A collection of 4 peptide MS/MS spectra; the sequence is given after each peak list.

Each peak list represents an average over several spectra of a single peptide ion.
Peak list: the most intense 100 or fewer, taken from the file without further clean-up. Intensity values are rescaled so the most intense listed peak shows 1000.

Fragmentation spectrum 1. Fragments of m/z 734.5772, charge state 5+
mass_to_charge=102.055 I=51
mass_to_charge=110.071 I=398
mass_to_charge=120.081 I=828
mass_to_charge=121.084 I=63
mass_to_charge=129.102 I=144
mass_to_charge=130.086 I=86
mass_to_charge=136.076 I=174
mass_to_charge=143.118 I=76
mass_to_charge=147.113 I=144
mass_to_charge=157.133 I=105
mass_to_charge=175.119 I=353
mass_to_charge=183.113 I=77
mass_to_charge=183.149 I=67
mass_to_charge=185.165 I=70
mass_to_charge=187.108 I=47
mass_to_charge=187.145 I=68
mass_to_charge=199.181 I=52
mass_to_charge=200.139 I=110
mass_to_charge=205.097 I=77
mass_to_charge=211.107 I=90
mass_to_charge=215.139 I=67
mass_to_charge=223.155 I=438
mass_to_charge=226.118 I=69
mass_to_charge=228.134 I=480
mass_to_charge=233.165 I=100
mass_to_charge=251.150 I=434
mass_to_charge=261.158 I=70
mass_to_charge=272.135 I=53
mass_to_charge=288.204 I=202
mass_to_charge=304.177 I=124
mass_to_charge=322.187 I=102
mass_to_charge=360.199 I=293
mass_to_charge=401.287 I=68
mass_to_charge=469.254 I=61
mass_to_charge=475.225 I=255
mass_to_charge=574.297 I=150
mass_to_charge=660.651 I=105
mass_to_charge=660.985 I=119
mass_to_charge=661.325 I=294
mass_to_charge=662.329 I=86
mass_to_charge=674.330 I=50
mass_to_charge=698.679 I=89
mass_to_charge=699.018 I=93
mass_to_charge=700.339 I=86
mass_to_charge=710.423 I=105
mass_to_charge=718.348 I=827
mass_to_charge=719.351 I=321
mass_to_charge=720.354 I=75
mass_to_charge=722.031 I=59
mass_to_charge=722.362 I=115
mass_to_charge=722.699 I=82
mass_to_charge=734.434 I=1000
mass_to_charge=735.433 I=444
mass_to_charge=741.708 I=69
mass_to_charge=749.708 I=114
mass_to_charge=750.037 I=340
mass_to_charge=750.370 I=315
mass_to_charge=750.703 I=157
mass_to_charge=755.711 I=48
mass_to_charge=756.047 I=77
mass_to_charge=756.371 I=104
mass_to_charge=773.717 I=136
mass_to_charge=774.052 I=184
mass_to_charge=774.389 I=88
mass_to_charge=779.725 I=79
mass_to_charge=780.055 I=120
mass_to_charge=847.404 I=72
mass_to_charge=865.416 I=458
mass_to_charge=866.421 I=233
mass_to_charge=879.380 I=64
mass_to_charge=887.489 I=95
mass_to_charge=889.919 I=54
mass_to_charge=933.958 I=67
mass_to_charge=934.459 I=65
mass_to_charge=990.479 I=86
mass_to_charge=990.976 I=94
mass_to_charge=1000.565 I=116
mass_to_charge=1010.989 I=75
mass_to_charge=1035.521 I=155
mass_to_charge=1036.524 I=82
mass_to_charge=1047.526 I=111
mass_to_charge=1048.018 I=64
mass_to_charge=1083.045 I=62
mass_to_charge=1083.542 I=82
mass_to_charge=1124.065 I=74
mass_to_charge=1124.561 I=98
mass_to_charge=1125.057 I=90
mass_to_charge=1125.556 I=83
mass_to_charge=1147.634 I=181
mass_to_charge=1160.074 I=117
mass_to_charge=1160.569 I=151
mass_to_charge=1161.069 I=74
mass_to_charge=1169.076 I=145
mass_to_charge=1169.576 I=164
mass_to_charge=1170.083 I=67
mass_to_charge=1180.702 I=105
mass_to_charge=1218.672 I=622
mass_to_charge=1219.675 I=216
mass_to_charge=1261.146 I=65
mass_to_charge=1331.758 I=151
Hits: {"LNIEAN(+0.98)HATLAGHSFHHEIATAIALGLFGSVDANR": "highly likely"}
Backbone bonds with an ion: 14 of 34 | Order not fixed by the main ion series: L1-N2, I3-I19, I23-A24, G26-L27, A33-N34
Peaks accounted for: 102.055 (imm E) | 110.071 (imm H) | 120.081 (imm F) | 121.084 (imm F isotope) | 175.119 (y1) | 187.108 (internal SV) | 187.145 (internal TL-CO) | 200.139 (a2) | 205.097 (internal FG) | 211.107 (b2-NH3) | 215.139 (internal TL) | 228.134 (b2) | 233.165 (internal LF-CO) | 261.158 (internal LF) | 272.135 (y2-NH3) | 360.199 (y3) | 475.225 (y4) | 574.297 (y5) | 661.325 (y6) | 662.329 (y6 isotope) | 698.679 (b19+++) | 699.018 (b19+++ isotope) | 700.339 (y7-H2O) | 718.348 (y7) | 719.351 (y7 isotope) | 720.354 (y7 2nd isotope) | 722.362 (b20+++) | 722.699 (b20+++ isotope) | 756.047 (b21+++) | 756.371 (b21+++ isotope) | 779.725 (b22+++) | 780.055 (b22+++ isotope) | 847.404 (b8-NH3) | 865.416 (y8) | 866.421 (y8 isotope) | 1035.521 (y10) | 1036.524 (y10 isotope) | 1047.526 (b19++) | 1048.018 (b19++ isotope) | 1083.045 (b20++) | 1083.542 (b20++ isotope) | 1160.074 (b22-H2O++) | 1160.569 (b22-H2O++ isotope) | 1161.069 (b22-H2O++ 2nd isotope) | 1169.076 (b22++) | 1169.576 (b22++ isotope) | 1170.083 (b22++ 2nd isotope) | 1261.146 (b24++)

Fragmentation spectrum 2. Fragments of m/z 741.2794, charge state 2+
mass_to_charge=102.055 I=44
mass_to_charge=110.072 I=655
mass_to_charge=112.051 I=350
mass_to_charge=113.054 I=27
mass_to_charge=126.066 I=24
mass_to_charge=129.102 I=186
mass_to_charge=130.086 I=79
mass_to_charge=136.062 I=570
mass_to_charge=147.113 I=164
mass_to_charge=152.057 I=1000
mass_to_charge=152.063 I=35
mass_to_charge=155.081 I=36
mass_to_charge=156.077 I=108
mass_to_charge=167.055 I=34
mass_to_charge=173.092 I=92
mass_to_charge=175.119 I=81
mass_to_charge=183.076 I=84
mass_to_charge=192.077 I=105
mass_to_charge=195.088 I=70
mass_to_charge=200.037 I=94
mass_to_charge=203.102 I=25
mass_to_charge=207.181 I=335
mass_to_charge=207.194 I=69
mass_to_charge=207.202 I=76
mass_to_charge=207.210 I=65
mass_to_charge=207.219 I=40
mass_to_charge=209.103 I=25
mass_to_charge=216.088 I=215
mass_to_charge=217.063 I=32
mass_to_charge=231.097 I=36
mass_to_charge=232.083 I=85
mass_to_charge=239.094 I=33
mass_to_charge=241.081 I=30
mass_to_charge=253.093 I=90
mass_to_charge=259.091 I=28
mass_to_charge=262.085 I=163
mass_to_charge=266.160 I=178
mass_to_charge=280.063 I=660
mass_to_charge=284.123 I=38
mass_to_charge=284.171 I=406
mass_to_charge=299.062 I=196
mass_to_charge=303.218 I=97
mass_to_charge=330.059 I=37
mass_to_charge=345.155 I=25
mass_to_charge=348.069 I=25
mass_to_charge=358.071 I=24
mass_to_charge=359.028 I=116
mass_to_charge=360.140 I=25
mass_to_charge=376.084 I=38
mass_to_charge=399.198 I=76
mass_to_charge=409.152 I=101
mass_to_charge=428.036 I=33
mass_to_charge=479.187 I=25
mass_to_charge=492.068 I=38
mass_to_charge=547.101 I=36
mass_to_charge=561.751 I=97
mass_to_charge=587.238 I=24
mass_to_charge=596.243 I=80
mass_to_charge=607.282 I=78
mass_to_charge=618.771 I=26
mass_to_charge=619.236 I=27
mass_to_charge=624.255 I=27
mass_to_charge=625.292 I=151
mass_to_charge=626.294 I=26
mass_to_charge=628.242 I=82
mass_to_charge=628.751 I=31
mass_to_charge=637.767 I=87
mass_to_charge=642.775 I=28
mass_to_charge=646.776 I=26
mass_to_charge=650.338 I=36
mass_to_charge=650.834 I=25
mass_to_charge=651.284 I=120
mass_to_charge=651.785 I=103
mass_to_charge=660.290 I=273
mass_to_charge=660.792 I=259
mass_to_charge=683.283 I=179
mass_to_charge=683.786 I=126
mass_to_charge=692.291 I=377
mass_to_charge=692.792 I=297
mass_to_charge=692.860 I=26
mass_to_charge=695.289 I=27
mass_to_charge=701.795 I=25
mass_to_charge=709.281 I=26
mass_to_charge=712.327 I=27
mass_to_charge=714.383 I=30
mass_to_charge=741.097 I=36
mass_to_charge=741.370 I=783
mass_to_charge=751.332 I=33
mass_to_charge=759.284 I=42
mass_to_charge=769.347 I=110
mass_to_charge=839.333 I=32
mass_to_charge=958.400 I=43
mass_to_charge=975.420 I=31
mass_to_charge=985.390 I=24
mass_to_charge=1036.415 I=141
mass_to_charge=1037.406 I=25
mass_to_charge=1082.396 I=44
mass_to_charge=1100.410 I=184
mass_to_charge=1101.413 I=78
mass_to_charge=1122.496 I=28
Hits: {"M(+15.99)NFSH(+79.97)GSPEDHK": "almost certain"}
Backbone bonds with an ion: 8 of 11 | Order not fixed by the main ion series: M1-N2, S4-H5, P8-E9
Peaks accounted for: 102.055 (imm E) | 110.072 (imm H) | 129.102 (y1-H2O) | 130.086 (y1-NH3) | 147.113 (y1) | 262.085 (b2) | 266.160 (y2-H2O) | 284.171 (y2) | 345.155 (b3-CH4SO) | 399.198 (y3) | 409.152 (b3) | 479.187 (internal PEDH) | 607.282 (y5-H2O) | 625.292 (y5) | 626.294 (y5 isotope) | 692.291 (precursor-H3PO4++) | 692.792 (precursor-H3PO4++ isotope) | 709.281 (precursor-CH4SO++) | 712.327 (y6) | 751.332 (y7-H2O) | 769.347 (y7)

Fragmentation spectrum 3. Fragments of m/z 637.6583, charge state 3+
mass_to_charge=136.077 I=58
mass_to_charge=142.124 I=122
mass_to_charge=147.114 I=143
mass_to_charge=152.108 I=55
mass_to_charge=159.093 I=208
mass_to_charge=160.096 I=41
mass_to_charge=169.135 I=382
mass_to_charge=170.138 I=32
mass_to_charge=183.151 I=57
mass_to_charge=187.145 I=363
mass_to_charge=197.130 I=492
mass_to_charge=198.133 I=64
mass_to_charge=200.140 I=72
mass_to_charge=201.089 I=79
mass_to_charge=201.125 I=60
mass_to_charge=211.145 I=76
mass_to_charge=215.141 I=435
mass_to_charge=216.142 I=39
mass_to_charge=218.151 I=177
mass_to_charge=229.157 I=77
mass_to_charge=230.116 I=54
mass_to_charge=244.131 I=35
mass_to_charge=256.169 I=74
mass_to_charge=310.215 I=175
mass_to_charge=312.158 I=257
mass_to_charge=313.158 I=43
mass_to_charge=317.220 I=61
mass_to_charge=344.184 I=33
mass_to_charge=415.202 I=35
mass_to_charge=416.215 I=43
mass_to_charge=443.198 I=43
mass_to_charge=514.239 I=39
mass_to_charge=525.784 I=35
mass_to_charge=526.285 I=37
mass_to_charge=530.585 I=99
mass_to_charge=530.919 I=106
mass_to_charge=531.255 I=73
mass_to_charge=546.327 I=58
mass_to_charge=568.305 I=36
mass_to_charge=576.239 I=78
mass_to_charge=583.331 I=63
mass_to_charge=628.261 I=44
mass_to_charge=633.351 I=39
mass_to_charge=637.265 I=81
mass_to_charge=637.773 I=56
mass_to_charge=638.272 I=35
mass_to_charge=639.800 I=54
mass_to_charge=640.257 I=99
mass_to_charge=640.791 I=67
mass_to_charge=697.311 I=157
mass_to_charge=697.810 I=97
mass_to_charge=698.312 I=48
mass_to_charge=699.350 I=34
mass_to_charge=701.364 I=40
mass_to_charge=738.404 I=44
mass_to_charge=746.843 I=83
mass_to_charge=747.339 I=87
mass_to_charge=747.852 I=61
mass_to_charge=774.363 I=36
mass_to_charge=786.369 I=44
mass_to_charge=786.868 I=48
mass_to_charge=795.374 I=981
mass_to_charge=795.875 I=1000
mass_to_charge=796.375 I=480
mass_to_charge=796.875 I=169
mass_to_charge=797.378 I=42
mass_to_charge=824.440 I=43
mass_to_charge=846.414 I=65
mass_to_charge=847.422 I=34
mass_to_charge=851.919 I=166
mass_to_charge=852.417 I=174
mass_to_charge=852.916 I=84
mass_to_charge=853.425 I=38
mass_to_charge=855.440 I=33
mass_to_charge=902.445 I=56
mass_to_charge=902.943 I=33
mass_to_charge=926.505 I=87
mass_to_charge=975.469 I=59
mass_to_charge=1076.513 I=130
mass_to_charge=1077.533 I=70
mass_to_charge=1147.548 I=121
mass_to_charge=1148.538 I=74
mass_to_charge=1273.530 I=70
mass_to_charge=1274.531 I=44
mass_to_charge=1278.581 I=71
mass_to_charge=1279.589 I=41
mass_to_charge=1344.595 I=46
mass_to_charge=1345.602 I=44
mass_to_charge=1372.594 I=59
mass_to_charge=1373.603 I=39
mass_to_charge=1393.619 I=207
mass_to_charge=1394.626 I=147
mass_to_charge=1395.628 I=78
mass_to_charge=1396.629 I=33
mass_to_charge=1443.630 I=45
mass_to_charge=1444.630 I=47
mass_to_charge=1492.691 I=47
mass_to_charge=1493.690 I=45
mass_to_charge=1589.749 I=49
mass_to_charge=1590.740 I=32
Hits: {"LTIPVDM(+15.99)ATEFMTQVAK": "highly likely"}
Backbone bonds with an ion: 6 of 16 | Order not fixed by the main ion series: L1-T2, I3-E10, F11-M12, T13-Q14
Peaks accounted for: 147.114 (y1) | 187.145 (a2) | 197.130 (b2-H2O) | 198.133 (b2-H2O isotope) | 200.140 (y2-H2O) | 201.125 (y2-NH3) | 215.141 (b2) | 216.142 (b2 isotope) | 218.151 (y2) | 310.215 (b3-H2O) | 312.158 (internal PVD) | 313.158 (internal PVD isotope) | 317.220 (y3) | 546.327 (y5) | 824.440 (y7)

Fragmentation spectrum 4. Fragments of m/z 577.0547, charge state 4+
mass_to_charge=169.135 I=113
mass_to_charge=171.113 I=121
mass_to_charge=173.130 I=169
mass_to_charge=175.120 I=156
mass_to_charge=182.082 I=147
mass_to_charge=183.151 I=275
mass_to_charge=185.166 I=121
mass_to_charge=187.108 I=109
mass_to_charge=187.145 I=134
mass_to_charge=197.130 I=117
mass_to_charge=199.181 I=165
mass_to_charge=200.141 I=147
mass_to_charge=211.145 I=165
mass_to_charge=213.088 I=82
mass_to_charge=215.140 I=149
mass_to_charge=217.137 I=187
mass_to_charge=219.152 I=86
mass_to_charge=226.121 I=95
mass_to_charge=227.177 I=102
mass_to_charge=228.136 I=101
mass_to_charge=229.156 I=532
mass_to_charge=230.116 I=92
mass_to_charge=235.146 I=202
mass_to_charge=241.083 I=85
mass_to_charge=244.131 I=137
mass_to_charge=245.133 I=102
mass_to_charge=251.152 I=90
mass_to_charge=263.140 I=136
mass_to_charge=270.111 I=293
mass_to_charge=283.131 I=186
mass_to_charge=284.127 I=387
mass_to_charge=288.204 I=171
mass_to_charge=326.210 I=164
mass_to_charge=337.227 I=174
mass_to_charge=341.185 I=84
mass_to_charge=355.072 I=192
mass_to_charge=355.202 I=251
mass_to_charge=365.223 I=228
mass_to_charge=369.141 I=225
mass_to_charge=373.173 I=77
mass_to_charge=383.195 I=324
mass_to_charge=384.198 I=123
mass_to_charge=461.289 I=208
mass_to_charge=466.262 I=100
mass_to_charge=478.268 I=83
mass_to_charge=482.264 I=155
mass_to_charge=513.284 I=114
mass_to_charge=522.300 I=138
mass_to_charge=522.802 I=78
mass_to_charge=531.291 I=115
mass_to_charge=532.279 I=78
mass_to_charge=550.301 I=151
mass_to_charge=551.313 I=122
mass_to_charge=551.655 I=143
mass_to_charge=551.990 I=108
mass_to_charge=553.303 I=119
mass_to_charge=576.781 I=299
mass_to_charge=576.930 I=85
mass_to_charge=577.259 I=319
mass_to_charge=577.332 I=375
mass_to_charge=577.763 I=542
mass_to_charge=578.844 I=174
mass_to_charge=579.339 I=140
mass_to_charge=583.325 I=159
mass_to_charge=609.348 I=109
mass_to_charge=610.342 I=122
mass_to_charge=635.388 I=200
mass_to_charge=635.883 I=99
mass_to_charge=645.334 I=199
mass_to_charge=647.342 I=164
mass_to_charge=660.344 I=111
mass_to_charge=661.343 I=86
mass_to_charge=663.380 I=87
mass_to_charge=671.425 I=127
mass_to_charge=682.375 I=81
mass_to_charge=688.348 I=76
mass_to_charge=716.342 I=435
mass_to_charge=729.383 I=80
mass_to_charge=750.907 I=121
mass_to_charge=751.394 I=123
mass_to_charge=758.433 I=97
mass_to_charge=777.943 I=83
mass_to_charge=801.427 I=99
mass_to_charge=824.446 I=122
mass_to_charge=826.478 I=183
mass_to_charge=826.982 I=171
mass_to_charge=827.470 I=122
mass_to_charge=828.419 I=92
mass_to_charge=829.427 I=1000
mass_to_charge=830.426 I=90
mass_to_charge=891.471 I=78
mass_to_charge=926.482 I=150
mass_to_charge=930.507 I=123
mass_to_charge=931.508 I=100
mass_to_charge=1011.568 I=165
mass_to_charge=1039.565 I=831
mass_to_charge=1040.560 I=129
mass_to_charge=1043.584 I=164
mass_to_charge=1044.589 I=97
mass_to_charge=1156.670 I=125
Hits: {"LRQDFLNSLTVEMLNQDLR": "highly likely"}
Backbone bonds with an ion: 7 of 18 | Order not fixed by the main ion series: L1-D4, L6-M13, Q16-D17
Peaks accounted for: 175.120 (y1) | 288.204 (y2) | 513.284 (b4) | 531.291 (y4) | 645.334 (y5) | 660.344 (b5) | 661.343 (b5 isotope) | 758.433 (y6)

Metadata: The sample was obtained from Escherichia coli. How were the ions fragmented? By HCD.